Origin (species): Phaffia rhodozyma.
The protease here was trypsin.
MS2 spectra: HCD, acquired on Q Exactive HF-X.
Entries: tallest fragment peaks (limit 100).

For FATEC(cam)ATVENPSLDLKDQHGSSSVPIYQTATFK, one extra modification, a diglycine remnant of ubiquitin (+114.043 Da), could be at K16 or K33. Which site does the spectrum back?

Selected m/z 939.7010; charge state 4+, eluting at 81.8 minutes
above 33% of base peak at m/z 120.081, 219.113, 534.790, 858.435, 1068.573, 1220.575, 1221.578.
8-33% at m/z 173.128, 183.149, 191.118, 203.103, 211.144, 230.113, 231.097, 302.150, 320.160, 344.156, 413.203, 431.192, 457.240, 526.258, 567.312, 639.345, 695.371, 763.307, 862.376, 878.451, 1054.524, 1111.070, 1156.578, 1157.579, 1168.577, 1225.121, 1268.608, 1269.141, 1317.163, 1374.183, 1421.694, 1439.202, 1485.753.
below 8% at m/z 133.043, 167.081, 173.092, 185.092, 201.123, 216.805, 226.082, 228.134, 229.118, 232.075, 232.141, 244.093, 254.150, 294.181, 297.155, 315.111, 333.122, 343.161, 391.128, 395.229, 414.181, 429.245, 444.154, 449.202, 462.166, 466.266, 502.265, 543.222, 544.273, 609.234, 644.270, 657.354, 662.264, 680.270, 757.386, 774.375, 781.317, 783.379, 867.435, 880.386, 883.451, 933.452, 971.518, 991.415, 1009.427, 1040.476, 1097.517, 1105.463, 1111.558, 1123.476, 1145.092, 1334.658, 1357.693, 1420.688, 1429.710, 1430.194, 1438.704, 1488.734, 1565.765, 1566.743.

The ions y(9)(2+) at 534.790, y(7) at 858.435 and y(9) at 1068.573 fit K16 and not K33. Localized to K16: FATEC(cam)ATVENPSLDLK(gg)DQHGSSSVPIYQTATFK.

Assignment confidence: almost certain, 99%
Ion assignments:
immonium F 120.081
immonium C(cam) 133.043
int(PS-18) 167.081
int(AT) 173.092
int(TV-28) 173.128
int(PI-28) 183.149
int(PS) 185.092
a(2) 191.118
int(TV) 201.123
int(TE-28) 203.103
int(PI) 211.144
b(2) 219.113
int(EN-18) 226.082
int(VE) 229.118
int(TE) 231.097
int(C(cam)A) 232.075
int(EN) 244.093
y(2) 294.181
b(3)-18 302.150
int(C(cam)AT-18) 315.111
b(3) 320.160
int(C(cam)AT) 333.122
int(VEN) 343.161
int(TEC(cam)) 391.128
y(3) 395.229
int(PSLD) 413.203
b(4)-18 431.192
b(4) 449.202
int(ATEC(cam)) 462.166
y(4) 466.266
int(PIYQ) 502.265
y(9)(2+) 534.790
y(5) 567.312
b(5) 609.234
b(6)-18 662.264
b(6) 680.270
y(6) 695.371
b(7)-18 763.307
b(7) 781.317
y(7) 858.435
b(8)-18 862.376
y(16)-17(2+) 867.435
y(23)(3+) 878.451
b(8) 880.386
y(17)(2+) 933.452
y(8) 971.518
b(9)-18 991.415
b(9) 1009.427
y(18)(2+) 1054.524
y(9) 1068.573
b(29)(3+) 1097.517
b(10)-18 1105.463
y(19)(2+) 1111.070
b(10) 1123.476
y(20)(2+) 1168.577
y(21)(2+) 1225.121
y(23)(2+) 1317.163
y(24)(2+) 1374.183
y(25)-18(2+) 1429.710
y(25)-17(2+) 1430.194
y(25)(2+) 1438.704
y(25)(2+)+i 1439.202
y(14) 1485.753
y(28)-17(2+) 1565.765
Further peaks fit a co-eluting peptide: TQNISIPSDM(ox)VGC(cam)IIGR, charge 2, m/z 938.97; its peaks: b(2) 230.113, y(2) 232.141, b(3) 344.156, b(4) 457.240, b(5) 544.273, b(6) 657.354, y(11) 1220.575, y(13) 1420.688